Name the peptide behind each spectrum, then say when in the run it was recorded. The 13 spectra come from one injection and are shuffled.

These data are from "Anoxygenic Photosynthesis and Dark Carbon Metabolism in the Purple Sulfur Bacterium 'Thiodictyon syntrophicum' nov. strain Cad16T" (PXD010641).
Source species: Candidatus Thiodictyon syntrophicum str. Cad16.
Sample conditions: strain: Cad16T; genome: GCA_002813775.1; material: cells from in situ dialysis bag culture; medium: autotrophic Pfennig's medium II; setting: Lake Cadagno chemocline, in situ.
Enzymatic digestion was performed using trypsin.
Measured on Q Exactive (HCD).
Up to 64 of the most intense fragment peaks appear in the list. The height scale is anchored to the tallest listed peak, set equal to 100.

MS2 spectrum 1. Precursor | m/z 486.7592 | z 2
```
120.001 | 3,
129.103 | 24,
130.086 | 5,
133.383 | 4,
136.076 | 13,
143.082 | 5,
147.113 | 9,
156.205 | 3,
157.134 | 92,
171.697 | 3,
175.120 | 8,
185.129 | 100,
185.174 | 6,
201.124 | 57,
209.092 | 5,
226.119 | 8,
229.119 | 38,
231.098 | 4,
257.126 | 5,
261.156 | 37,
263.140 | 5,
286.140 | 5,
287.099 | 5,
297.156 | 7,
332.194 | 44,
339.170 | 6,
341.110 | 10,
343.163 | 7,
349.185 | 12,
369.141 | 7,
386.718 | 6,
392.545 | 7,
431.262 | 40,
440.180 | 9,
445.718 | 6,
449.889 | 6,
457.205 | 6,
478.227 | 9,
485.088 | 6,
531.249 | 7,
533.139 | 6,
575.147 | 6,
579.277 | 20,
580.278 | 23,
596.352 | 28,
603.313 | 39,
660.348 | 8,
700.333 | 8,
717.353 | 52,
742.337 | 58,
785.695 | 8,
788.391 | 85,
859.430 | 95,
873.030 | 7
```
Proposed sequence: IAANGDVANK
Assignment confidence: 99%
Annotation: 129.103 [y_1-H2O] | 130.086 [y_1-NH3] | 143.082 [internal AA] | 147.113 [y_1] | 157.134 [a_2] | 185.129 [b_2] | 257.126 [internal AAN] | 261.156 [y_2] | 286.140 [internal DVA] | 287.099 [internal NGD] | 332.194 [y_3] | 343.163 [internal GDVA] | 431.262 [y_4] | 603.313 [y_6] | 700.333 [y_7-NH3] | 717.353 [y_7] | 788.391 [y_8] | 859.430 [y_9]
Likely also present: VEYTESSR, 2+, precursor 485.73. Ions: 175.120 [y_1] | 229.119 [b_2] | 349.185 [y_3] | 478.227 [y_4] | 579.277 [y_5] | 742.337 [y_6]
Retention time: 11.1 min

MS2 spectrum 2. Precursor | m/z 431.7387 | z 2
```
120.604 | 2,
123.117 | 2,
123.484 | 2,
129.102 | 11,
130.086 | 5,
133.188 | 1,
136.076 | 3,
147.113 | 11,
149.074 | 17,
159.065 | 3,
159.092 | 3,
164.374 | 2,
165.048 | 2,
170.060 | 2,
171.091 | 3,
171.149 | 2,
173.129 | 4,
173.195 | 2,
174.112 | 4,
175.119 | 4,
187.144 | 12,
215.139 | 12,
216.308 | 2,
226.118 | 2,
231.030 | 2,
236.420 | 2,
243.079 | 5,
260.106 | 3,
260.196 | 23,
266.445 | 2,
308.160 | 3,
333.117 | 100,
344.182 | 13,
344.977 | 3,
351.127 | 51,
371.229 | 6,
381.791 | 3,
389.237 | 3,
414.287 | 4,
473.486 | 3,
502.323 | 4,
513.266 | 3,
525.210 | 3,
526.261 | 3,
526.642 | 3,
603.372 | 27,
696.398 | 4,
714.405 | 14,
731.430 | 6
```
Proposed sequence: MQTIELK
Assignment confidence: 99%
Annotation: 129.102 [y_1-H2O] | 130.086 [y_1-NH3] | 147.113 [y_1] | 243.079 [b_2-NH3] | 260.106 [b_2] | 260.196 [y_2] | 344.182 [internal TIE] | 371.229 [y_3-H2O] | 389.237 [y_3] | 502.323 [y_4] | 603.372 [y_5] | 714.405 [y_6-NH3] | 731.430 [y_6]
Retention time: 33.9 min

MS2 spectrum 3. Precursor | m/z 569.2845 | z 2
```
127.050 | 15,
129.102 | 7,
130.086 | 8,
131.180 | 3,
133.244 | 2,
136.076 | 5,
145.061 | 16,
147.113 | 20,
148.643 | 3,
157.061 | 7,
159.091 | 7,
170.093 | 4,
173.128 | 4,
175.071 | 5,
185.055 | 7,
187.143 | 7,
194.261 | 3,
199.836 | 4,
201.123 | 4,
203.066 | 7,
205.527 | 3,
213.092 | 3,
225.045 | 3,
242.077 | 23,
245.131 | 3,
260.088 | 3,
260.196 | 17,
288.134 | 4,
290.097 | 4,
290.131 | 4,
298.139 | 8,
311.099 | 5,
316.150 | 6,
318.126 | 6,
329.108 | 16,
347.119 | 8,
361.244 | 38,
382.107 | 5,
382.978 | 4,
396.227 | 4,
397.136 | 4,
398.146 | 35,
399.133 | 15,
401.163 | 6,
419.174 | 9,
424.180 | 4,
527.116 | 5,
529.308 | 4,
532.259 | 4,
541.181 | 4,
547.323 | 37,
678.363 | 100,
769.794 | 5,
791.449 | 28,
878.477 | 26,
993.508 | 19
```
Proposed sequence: GSDSIMWTIK
Assignment confidence: 99%
Annotation: 127.050 [b_2-H2O] | 129.102 [y_1-H2O] | 130.086 [y_1-NH3] | 145.061 [b_2] | 147.113 [y_1] | 159.091 [immonium W] | 173.128 [internal SI-CO] | 175.071 [internal SD-CO] | 185.055 [internal SD-H2O] | 201.123 [internal SI] | 203.066 [internal SD] | 242.077 [b_3-H2O] | 245.131 [internal IM] | 260.088 [b_3] | 260.196 [y_2] | 288.134 [internal WT] | 290.097 [internal SDS] | 290.131 [internal MW-CO] | 298.139 [internal DSI-H2O] | 316.150 [internal DSI] | 318.126 [internal MW] | 329.108 [b_4-H2O] | 347.119 [b_4] | 361.244 [y_3] | 396.227 [y_6^2] | 401.163 [internal MWT-H2O] | 419.174 [internal MWT] | 529.308 [y_4-H2O] | 532.259 [y_9-NH3^2] | 547.323 [y_4] | 678.363 [y_5] | 791.449 [y_6] | 878.477 [y_7] | 993.508 [y_8]
Retention time: 61.2 min

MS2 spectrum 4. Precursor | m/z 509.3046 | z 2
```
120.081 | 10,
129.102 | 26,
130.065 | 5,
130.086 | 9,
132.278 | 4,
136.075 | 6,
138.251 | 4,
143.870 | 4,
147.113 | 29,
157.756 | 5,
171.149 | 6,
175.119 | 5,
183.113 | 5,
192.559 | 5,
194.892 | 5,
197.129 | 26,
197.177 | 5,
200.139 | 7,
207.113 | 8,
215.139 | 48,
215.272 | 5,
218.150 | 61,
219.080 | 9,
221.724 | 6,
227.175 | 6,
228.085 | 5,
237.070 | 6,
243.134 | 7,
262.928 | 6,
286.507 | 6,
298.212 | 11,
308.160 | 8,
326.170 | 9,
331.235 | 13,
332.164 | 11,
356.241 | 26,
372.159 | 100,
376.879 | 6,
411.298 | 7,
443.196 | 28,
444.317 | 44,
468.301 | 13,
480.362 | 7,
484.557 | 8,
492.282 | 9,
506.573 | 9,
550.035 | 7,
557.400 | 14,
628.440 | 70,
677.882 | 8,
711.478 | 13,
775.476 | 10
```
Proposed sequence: ELM(+15.99)ALLIAK
Assignment confidence: 99%
Annotation: 129.102 [y_1-H2O] | 130.086 [y_1-NH3] | 147.113 [y_1] | 200.139 [y_2-H2O] | 215.139 [a_2] | 218.150 [y_2] | 219.080 [internal M(+15.99)A] | 227.175 [internal LL] | 243.134 [b_2] | 298.212 [internal ALL] | 326.170 [b_3-CH4SO] | 331.235 [y_3] | 332.164 [internal LM(+15.99)A] | 372.159 [b_3-H2O] | 411.298 [internal ALLI] | 443.196 [b_4-H2O] | 444.317 [y_4] | 557.400 [y_5] | 628.440 [y_6] | 711.478 [y_7-CH4SO] | 775.476 [y_7]
Retention time: 59.0 min

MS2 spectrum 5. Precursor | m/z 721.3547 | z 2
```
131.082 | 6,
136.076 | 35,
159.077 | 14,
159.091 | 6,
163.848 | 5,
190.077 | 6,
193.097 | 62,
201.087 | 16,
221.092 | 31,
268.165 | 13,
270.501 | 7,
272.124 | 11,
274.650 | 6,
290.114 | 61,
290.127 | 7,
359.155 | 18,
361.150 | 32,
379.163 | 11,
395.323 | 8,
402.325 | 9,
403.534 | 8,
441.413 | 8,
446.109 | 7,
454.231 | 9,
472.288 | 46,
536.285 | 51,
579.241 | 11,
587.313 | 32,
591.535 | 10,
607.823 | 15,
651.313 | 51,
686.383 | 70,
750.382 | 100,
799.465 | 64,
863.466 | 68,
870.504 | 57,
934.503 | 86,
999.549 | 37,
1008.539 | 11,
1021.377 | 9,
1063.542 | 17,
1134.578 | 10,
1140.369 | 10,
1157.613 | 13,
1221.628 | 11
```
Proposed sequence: GYSAEAIVDTIM(+15.99)R
Assignment confidence: 99%
Annotation: 131.082 [internal SA-CO] | 136.076 [immonium Y] | 159.077 [internal SA] | 193.097 [a_2] | 201.087 [internal AE] | 221.092 [b_2] | 272.124 [internal AEA] | 290.114 [b_3-H2O] | 359.155 [internal SAEA] | 361.150 [b_4-H2O] | 379.163 [b_4] | 472.288 [y_4-CH4SO] | 536.285 [y_4] | 579.241 [b_6] | 587.313 [y_5-CH4SO] | 651.313 [y_5] | 686.383 [y_6-CH4SO] | 750.382 [y_6] | 799.465 [y_7-CH4SO] | 863.466 [y_7] | 870.504 [y_8-CH4SO] | 934.503 [y_8] | 999.549 [y_9-CH4SO] | 1063.542 [y_9] | 1134.578 [y_10] | 1157.613 [y_11-CH4SO]
Retention time: 66.7 min

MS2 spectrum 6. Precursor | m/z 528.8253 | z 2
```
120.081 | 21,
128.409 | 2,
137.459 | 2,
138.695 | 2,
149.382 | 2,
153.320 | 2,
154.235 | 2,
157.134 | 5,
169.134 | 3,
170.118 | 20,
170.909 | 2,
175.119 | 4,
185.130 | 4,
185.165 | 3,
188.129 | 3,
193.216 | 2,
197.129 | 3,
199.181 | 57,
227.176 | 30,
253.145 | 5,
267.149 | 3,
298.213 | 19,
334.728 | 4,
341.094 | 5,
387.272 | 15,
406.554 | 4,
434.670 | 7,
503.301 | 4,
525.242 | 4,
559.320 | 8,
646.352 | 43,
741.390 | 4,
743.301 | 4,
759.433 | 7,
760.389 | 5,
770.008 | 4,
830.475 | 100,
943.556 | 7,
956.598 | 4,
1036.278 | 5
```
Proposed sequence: IIAISGDIVR
Assignment confidence: 99%
Annotation: 157.134 [internal IA-CO] | 175.119 [y_1] | 185.130 [internal IA] | 199.181 [a_2] | 227.176 [b_2] | 298.213 [b_3] | 387.272 [y_3] | 559.320 [y_5] | 646.352 [y_6] | 759.433 [y_7] | 830.475 [y_8] | 943.556 [y_9]
Retention time: 56.8 min

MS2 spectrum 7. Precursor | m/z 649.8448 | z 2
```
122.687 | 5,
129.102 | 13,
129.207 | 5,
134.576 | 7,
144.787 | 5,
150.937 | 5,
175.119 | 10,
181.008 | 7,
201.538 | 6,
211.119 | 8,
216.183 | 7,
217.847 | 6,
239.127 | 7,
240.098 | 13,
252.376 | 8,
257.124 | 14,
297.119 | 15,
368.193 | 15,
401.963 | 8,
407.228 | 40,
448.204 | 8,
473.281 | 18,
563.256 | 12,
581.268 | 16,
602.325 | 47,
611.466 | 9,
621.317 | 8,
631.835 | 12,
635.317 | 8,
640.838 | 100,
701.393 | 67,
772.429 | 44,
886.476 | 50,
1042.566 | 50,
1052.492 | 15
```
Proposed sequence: QQGVNAVEVAQR
Assignment confidence: 99%
Annotation: 175.119 [y_1] | 240.098 [b_2-NH3] | 257.124 [b_2] | 297.119 [b_3-NH3] | 473.281 [y_4] | 581.268 [b_6-NH3] | 602.325 [y_5] | 640.838 [parent-H2O^2] | 701.393 [y_6] | 772.429 [y_7] | 886.476 [y_8] | 1042.566 [y_10]
Retention time: 27.5 min

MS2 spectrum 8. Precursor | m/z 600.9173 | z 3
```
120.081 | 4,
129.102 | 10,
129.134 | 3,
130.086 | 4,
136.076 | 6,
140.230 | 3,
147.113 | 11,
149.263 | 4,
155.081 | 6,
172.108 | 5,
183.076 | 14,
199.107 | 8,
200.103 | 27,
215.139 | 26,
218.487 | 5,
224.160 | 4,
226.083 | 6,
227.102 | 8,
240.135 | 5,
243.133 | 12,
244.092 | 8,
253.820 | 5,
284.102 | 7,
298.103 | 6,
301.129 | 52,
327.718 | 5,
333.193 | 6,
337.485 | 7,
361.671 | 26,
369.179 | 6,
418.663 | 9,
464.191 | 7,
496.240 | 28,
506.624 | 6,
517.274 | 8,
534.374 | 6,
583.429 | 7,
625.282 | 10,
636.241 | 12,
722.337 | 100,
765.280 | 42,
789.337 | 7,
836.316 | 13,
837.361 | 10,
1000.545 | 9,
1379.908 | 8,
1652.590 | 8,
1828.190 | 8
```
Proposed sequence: YHYGDEAQDPESFDK
Assignment confidence: 99%
Annotation: 120.081 [immonium F] | 129.102 [y_1-H2O] | 130.086 [y_1-NH3] | 136.076 [immonium Y] | 147.113 [y_1] | 172.108 [internal AQ-CO] | 199.107 [internal PE-CO] | 200.103 [internal AQ] | 227.102 [internal PE] | 244.092 [internal QD] | 301.129 [b_2] | 361.671 [y_6^2] | 418.663 [b_7^2] | 464.191 [b_3] | 496.240 [y_4] | 625.282 [y_5] | 636.241 [b_5] | 722.337 [y_6] | 765.280 [b_6] | 836.316 [b_7] | 837.361 [y_7]
Retention time: 35.5 min

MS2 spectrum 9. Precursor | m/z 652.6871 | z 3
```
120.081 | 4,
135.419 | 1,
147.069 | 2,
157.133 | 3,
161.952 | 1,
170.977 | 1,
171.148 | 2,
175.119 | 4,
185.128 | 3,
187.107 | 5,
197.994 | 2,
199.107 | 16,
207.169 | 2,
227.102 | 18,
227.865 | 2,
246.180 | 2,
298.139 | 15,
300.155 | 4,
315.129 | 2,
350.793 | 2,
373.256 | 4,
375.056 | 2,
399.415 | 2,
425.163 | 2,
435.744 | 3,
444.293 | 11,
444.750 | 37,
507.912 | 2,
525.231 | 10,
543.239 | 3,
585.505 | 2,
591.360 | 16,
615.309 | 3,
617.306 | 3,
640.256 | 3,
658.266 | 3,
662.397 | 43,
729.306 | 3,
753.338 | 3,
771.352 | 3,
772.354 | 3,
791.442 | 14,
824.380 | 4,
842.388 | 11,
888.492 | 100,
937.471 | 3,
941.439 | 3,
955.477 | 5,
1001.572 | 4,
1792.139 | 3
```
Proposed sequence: LAGGEDLDALLPEAFAVVR
Assignment confidence: 95%
Annotation: 120.081 [immonium F] | 157.133 [a_2] | 175.119 [y_1] | 185.128 [b_2] | 199.107 [internal PE-CO] | 227.102 [internal PE] | 298.139 [internal PEA] | 300.155 [internal LDA] | 315.129 [internal AGGE] | 373.256 [y_3] | 435.744 [y_8-H2O^2] | 444.293 [y_4] | 444.750 [y_8^2] | 525.231 [b_6-H2O] | 543.239 [b_6] | 591.360 [y_5] | 615.309 [internal PEAFAV] | 662.397 [y_6] | 753.338 [b_8-H2O] | 771.352 [b_8] | 791.442 [y_7] | 824.380 [b_9-H2O] | 842.388 [b_9] | 888.492 [y_8] | 955.477 [b_10] | 1001.572 [y_9]
Retention time: 95.5 min

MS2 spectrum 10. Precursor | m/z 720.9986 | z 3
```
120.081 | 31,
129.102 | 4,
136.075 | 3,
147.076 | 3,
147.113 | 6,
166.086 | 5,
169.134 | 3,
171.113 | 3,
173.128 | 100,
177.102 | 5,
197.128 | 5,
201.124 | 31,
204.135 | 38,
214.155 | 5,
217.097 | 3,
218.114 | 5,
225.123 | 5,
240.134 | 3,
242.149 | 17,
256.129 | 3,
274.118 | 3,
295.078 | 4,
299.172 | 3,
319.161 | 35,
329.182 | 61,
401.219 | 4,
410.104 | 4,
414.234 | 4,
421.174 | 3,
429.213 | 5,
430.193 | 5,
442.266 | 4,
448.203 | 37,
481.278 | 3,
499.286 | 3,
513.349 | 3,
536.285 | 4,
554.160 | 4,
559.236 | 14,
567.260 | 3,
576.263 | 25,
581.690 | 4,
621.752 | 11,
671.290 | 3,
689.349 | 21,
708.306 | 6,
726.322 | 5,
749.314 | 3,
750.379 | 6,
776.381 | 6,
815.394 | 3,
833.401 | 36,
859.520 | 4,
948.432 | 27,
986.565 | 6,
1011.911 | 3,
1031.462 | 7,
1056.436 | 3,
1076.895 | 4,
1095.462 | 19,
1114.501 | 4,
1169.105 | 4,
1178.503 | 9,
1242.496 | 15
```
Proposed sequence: SIQLGFSSVM(+15.99)M(+15.99)DGSLQEDGK
Assignment confidence: 99%
Annotation: 120.081 [immonium F] | 129.102 [y_1-H2O] | 147.113 [y_1] | 171.113 [internal LG] | 173.128 [a_2] | 201.124 [b_2] | 204.135 [y_2] | 214.155 [internal IQ-CO] | 242.149 [internal IQ] | 295.078 [internal M(+15.99)M(+15.99)] | 299.172 [internal QLG] | 319.161 [y_3] | 329.182 [b_3] | 410.104 [internal M(+15.99)M(+15.99)D] | 421.174 [internal SSVM(+15.99)] | 430.193 [y_4-H2O] | 442.266 [b_4] | 448.203 [y_4] | 481.278 [b_5-H2O] | 499.286 [b_5] | 559.236 [y_5-NH3] | 576.263 [y_5] | 621.752 [y_11^2] | 671.290 [y_12^2] | 689.349 [y_6] | 749.314 [y_14-H2O^2] | 776.381 [y_7] | 815.394 [y_8-H2O] | 833.401 [y_8] | 948.432 [y_9] | 1031.462 [y_10-CH4SO] | 1095.462 [y_10] | 1178.503 [y_11-CH4SO] | 1242.496 [y_11]
Retention time: 67.0 min

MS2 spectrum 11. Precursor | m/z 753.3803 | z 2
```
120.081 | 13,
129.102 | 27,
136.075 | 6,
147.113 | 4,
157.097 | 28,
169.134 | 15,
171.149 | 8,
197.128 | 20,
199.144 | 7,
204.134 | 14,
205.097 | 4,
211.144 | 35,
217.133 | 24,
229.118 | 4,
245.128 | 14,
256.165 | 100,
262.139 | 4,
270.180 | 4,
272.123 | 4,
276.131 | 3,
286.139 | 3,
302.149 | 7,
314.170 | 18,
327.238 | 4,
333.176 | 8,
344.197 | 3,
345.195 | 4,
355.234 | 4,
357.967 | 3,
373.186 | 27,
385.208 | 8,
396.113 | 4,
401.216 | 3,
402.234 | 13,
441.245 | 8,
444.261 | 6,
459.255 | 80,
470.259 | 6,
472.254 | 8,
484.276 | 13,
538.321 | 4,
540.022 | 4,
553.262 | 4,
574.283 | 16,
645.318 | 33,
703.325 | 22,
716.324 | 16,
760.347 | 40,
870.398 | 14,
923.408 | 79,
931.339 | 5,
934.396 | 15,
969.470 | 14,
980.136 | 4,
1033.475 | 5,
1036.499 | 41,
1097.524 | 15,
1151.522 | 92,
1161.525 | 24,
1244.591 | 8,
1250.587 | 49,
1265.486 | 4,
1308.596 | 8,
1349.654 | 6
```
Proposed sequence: GVVVDLYDADGPTGK
Assignment confidence: 99%
Annotation: 129.102 [a_2] | 136.075 [immonium Y] | 147.113 [y_1] | 157.097 [b_2] | 171.149 [internal VV-CO] | 199.144 [internal VV] | 204.134 [y_2] | 229.118 [internal DL] | 256.165 [b_3] | 314.170 [internal VVD] | 327.238 [a_4] | 355.234 [b_4] | 385.208 [y_4-NH3] | 402.234 [y_4] | 441.245 [y_5-H2O] | 459.255 [y_5] | 470.259 [b_5] | 574.283 [y_6] | 645.318 [y_7] | 760.347 [y_8] | 923.408 [y_9] | 1036.499 [y_10] | 1151.522 [y_11] | 1250.587 [y_12] | 1349.654 [y_13]
Likely also present: VPFGAVAM(+15.99)YGYADK, 2+, precursor 752.86. Ions: 197.128 [b_2] | 262.139 [y_2] | 333.176 [y_3] | 344.197 [b_3] | 401.216 [b_4] | 472.254 [b_5] | 553.262 [y_5] | 716.324 [y_6] | 934.396 [y_8] | 1161.525 [y_11] | 1308.596 [y_12]
Retention time: 60.0 min

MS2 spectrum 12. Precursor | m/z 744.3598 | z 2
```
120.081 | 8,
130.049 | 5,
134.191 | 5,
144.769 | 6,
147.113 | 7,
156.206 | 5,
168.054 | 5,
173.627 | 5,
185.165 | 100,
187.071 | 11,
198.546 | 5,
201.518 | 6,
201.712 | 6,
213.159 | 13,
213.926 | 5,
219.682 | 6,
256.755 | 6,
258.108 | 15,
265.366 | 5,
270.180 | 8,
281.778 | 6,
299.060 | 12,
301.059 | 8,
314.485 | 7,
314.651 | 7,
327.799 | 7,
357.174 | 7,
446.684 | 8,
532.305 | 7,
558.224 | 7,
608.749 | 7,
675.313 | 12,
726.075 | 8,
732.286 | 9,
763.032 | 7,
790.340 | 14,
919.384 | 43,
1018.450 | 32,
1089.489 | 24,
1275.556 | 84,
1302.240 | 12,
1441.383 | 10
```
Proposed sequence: LVGEAVEDFSYMK
Assignment confidence: 99%
Annotation: 120.081 [immonium F] | 147.113 [y_1] | 185.165 [a_2] | 187.071 [internal GE] | 213.159 [b_2] | 258.108 [internal GEA] | 270.180 [b_3] | 357.174 [internal VGEA] | 675.313 [y_5] | 790.340 [y_6] | 919.384 [y_7] | 1018.450 [y_8] | 1089.489 [y_9] | 1275.556 [y_11]
Retention time: 67.8 min

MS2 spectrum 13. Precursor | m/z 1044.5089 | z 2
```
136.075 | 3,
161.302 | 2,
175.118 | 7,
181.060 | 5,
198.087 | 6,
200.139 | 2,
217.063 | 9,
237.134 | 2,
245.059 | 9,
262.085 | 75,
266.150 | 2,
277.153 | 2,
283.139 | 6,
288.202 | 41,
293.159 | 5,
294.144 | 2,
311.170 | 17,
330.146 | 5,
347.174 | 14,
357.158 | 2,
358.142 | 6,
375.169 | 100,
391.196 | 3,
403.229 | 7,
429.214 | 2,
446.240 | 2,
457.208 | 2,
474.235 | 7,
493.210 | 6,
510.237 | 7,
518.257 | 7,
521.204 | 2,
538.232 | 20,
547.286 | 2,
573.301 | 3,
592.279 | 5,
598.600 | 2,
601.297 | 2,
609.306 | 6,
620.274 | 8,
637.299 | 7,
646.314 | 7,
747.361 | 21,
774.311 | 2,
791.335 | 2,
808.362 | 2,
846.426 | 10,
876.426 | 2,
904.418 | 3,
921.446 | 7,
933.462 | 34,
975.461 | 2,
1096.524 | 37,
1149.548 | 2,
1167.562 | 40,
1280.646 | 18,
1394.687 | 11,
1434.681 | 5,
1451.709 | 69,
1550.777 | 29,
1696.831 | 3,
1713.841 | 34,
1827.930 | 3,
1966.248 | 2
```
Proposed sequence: M(+15.99)NIYVGNLAYSVTQDDLR
Assignment confidence: 98%
Annotation: 136.075 [immonium Y] | 175.118 [y_1] | 198.087 [b_2-CH4SO] | 245.059 [b_2-NH3] | 262.085 [b_2] | 277.153 [internal IY] | 288.202 [y_2] | 311.170 [b_3-CH4SO] | 347.174 [a_3] | 357.158 [b_3-H2O] | 358.142 [b_3-NH3] | 375.169 [b_3] | 391.196 [internal NIY] | 403.229 [y_3] | 474.235 [b_4-CH4SO] | 510.237 [a_4] | 518.257 [y_4] | 521.204 [b_4-NH3] | 538.232 [b_4] | 573.301 [b_5-CH4SO] | 609.306 [a_5] | 620.274 [b_5-NH3] | 637.299 [b_5] | 646.314 [y_5] | 747.361 [y_6] | 791.335 [b_7-NH3] | 808.362 [b_7] | 846.426 [y_7] | 904.418 [b_8-NH3] | 921.446 [b_8] | 933.462 [y_8] | 975.461 [b_9-NH3] | 1096.524 [y_9] | 1149.548 [y_10-H2O] | 1167.562 [y_10] | 1280.646 [y_11] | 1394.687 [y_12] | 1434.681 [y_13-NH3] | 1451.709 [y_13] | 1550.777 [y_14] | 1713.841 [y_15]
Retention time: 78.4 min